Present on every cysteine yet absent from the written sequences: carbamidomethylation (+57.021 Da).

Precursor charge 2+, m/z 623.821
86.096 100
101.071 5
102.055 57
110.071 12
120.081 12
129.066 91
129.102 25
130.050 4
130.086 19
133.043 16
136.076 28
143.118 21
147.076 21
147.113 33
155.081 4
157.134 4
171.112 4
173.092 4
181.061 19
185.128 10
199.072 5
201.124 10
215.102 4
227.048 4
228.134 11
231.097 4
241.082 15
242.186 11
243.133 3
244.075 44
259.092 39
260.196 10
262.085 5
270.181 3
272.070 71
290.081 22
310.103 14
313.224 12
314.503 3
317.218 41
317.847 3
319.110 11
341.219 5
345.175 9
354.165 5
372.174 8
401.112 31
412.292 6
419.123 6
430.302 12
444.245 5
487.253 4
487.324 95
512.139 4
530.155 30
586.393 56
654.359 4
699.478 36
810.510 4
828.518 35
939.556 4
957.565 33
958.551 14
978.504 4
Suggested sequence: ECEELVGLGIK, 0.99
Molecular formula: C53H91N13O19S
Theoretical neutral mass: 1245.6275 Da
Observed mass: 1245.627 Da
Order not shown by the fragments: E1-C2
Assignments:
m/z 147.113: y1
m/z 260.196: y2
m/z 317.218: y3
m/z 430.302: y4
m/z 487.324: y5
m/z 586.393: y6
m/z 699.478: y7
m/z 828.518: y8
m/z 957.565: y9
m/z 290.081: b2
m/z 419.123: b3
m/z 129.102: y1-H2O
m/z 130.086: y1-NH3
m/z 242.186: y2-H2O
m/z 412.292: y4-H2O
m/z 810.510: y8-H2O
m/z 939.556: y9-H2O
m/z 272.070: b2-H2O
m/z 401.112: b3-H2O
m/z 530.155: b4-H2O
m/z 102.055: a1
m/z 262.085: a2
m/z 143.118: GL-CO internal
m/z 171.112: GL internal
m/z 228.134: GLG internal
m/z 231.097: EE-CO internal
m/z 241.082: EE-H2O internal
m/z 243.133: EL internal
m/z 259.092: EE internal
m/z 270.181: LVG internal
m/z 341.219: GLGI internal
m/z 354.165: EEL-H2O internal
m/z 372.174: EEL internal
m/z 86.096: Imm-L/I
m/z 133.043: Imm-C(cam)

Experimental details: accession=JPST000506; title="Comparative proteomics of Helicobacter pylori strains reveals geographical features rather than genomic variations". The study profiles the whole proteomes of 7 Helicobacter pylori strains by LC-MS/MS. It searches the data against a non-redundant tryptic peptide database built from 52 sequenced H. pylori genomes, so that strains without a sequenced genome can also be analysed. Strains are clustered by proteome profile and compared with genome-based clustering, and phosphorylation sites are identified. Sample details: organism: Helicobacter pylori. The peptides result from digestion with trypsin.